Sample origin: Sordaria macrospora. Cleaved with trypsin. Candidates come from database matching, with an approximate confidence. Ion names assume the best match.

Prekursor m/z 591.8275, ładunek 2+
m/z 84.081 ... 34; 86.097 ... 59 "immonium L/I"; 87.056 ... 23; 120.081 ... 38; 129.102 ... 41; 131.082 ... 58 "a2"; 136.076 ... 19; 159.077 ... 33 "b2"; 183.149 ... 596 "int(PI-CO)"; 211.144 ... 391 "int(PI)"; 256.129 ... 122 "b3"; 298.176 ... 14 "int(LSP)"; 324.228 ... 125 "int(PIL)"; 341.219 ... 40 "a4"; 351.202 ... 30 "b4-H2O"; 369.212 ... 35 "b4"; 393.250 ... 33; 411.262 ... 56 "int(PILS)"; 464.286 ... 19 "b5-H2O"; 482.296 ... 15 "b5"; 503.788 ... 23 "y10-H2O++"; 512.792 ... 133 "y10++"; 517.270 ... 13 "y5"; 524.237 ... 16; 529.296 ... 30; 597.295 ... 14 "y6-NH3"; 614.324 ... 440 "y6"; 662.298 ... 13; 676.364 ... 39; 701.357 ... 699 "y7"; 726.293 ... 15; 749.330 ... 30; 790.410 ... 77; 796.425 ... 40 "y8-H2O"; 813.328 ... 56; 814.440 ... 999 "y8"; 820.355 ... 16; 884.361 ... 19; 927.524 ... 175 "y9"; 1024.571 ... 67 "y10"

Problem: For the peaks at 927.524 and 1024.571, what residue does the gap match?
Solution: The difference is 97.047, which corresponds to proline (P), residue mass 97.053.

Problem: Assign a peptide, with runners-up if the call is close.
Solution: SAPILSPSTGPR
Conf.: high

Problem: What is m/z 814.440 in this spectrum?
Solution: You are looking at y8 at m/z 814.440, which corresponds to the last 8 residues (LSPSTGPR), charge 1+.

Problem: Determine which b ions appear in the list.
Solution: b2, b3, b4 and b5.